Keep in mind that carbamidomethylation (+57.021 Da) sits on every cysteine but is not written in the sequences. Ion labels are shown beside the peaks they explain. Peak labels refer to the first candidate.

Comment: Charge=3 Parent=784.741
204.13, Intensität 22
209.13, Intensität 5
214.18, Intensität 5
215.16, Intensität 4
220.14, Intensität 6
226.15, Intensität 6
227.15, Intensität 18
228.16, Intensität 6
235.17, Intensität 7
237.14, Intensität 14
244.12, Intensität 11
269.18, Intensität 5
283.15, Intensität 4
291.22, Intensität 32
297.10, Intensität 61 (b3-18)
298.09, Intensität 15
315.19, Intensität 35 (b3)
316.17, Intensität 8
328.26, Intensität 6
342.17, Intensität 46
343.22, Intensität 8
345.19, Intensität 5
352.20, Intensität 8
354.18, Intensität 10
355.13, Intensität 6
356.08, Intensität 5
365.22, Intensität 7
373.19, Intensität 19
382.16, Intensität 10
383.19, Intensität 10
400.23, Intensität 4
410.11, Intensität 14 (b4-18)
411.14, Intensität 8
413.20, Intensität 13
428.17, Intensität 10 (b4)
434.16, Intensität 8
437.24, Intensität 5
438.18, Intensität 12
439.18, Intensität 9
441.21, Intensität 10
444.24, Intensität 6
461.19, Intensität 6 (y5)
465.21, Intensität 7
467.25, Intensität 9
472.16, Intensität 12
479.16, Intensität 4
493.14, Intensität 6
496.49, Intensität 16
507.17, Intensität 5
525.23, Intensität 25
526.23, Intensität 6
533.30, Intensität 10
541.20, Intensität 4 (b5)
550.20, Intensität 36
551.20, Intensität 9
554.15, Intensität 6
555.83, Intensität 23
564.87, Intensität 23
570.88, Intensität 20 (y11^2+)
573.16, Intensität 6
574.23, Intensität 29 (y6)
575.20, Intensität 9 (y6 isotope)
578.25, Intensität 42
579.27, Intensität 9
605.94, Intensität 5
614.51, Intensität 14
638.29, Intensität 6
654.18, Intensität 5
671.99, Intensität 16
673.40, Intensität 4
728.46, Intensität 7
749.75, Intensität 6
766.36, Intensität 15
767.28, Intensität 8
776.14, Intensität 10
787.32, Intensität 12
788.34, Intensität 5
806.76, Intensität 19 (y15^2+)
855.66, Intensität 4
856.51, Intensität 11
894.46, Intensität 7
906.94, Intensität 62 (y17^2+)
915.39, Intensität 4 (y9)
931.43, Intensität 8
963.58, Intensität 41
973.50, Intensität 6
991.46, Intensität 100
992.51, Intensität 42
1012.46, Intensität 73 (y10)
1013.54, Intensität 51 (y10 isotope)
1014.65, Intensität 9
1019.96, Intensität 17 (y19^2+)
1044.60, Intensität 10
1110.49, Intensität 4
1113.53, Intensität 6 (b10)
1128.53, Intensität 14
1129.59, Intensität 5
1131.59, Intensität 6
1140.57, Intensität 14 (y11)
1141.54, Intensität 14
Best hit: EGQLLTVNEEVKPEPDLGASAR - confident, 99%
Explained intensity: 30%
Bond coverage: 10 of 21
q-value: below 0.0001
Organism: Bacillus subtilis
Observed mass: 2351.201 Da

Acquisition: The sample was taken from Bacillus subtilis subsp. subtilis NCIB 3610 = ATCC 6051 = DSM 10. Sample details: strain: NCIB 3610; material: pellicle biofilm cells; time: 28 h. Cleavage enzyme: trypsin. Fragmented using HCD. Fragment m/z values are accurate only to about 0.5.